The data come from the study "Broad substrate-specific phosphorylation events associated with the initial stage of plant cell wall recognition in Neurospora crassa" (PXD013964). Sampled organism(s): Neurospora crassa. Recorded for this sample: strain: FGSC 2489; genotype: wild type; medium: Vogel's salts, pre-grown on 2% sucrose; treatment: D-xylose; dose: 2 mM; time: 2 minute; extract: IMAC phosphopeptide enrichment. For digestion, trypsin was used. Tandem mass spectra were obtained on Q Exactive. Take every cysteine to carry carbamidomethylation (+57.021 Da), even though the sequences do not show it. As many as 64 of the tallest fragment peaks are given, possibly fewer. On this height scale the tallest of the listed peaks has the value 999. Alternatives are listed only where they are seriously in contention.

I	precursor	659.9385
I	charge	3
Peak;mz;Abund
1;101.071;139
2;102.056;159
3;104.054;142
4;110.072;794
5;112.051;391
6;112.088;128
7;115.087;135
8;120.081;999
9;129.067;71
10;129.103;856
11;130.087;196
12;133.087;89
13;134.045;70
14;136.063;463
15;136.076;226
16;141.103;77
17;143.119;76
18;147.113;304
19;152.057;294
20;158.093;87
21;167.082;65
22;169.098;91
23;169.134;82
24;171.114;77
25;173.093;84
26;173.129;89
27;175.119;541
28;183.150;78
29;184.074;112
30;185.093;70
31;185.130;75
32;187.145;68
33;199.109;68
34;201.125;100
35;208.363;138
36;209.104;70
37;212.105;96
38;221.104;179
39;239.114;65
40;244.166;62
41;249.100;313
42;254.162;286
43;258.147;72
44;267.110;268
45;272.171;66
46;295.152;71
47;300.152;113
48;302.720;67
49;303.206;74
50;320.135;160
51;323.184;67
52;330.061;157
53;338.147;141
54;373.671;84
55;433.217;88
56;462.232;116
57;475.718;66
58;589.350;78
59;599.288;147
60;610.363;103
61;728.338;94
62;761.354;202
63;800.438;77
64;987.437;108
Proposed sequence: RPS[Phospho]HDNGFGAMEHASER
Match probability: 99%
Other possibilities: none in contention
Molecular formula: C77H117N28O30PS
Calculated mass: 1976.7949 Da
Cleavages seen: 6 of 16
Protein match: PUM-HD domain-containing protein (NCU06511, U9W2U0)
Protein positions: 107-123
Organism: Neurospora crassa
Assignments: 120.081 = immonium F, 110.072 = immonium H, 175.119 = y1, 254.162 = b2, 320.135 = int(EHA-H2O), 102.056 = immonium E, 599.288 = y5, 104.054 = immonium M, 338.147 = int(EHA), 112.088 = immonium R-NH3, 462.232 = y4, 300.152 = y5++, 987.437 = y9, 728.338 = y6, 158.093 = y1-NH3, 373.671 = b7-H3PO4++, 323.184 = b3-H3PO4, 475.718 = b9-H3PO4++